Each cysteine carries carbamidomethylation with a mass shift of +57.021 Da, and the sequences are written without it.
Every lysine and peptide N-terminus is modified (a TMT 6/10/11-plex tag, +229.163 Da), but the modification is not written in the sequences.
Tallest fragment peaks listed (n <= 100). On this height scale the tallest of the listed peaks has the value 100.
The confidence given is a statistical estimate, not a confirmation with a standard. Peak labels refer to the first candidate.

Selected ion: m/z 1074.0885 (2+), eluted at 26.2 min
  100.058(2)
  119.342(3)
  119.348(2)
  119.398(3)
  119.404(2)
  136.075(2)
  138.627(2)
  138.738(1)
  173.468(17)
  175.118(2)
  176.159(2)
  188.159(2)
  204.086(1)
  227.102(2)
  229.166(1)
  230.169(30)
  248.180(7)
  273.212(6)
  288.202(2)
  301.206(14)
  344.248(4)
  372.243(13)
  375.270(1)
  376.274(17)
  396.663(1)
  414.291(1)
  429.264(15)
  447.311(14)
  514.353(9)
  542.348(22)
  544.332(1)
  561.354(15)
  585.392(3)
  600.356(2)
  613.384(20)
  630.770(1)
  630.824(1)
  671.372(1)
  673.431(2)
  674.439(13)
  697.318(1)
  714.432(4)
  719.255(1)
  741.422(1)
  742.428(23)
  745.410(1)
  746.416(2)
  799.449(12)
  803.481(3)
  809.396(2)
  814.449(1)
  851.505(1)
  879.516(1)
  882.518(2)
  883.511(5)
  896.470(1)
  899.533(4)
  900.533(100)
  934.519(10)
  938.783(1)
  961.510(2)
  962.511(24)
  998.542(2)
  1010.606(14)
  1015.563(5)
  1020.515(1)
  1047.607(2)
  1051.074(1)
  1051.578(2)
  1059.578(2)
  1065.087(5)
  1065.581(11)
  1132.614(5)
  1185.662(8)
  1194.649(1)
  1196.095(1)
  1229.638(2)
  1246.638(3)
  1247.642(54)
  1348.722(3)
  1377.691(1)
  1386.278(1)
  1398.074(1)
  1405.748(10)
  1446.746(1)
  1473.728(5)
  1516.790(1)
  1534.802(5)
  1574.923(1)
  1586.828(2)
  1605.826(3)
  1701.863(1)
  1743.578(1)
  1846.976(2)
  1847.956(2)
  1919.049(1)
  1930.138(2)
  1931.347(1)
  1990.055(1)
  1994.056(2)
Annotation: y(1) +K = 376.274, y(2) +A = 447.311, y(3) +N = 561.354, y(4) +L = 674.439, y(5) +E = 803.481, y(6) +P = 900.533, y(7) +D = 1015.563, y(9) +LG = 1185.662, y(10) +Y = 1348.722, y(11) +G = 1405.748, y(12) +E = 1534.802, y(13) +A = 1605.826, y(16) +AGL = 1846.976, b(1) +A = 301.206, b(2) +A = 372.243, b(3) +G = 429.264, b(4) +L = 542.348, b(5) +A = 613.384, b(6) +E = 742.428, b(7) +G = 799.449, b(8) +Y = 962.511, b(10) +LG = 1132.614, b(11) +D = 1247.642, b(13) +PE = 1473.728, b(14) +L = 1586.828, y(3)-NH3 = 544.332, y(6)-H2O = 882.518, y(6)-NH3 = 883.511, y(12)-H2O = 1516.790, b(11)-H2O = 1229.638, a(1) = 273.212, a(2) = 344.248, a(4) = 514.353, a(5) = 585.392, a(6) = 714.432, a(8) = 934.519, parent-H2O²⁺ = 1065.087, parent-NH3²⁺ = 1065.581, int. PE = 227.102, immonium Y = 136.075, tag ion = 230.169
Peptide: AAGLAEGYLGDPELNAK (very strong, 99%)
Modified residues: only the fixed ones | Precursor mass error: -2.4 ppm | Backbone bonds with an ion: 15 of 16 | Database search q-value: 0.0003 | Species: Chaetomium thermophilum | Order not shown by the fragments: L9-G10

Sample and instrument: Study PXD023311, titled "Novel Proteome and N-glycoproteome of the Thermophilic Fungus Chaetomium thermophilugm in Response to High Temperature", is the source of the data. Sample from Thermochaetoides thermophila. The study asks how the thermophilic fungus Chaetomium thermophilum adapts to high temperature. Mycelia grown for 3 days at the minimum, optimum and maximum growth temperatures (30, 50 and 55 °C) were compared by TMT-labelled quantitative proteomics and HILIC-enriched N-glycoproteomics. Sample conditions: strain: CGMCC 3.17990; material: mycelium; medium: CCM medium; time: 3 days growth; temperature: 30, 50 and 55 °C mixed in one TMT set; fraction: 13. Peptides were produced with trypsin as the protease. MS/MS on Q Exactive Plus, fragmentation by HCD.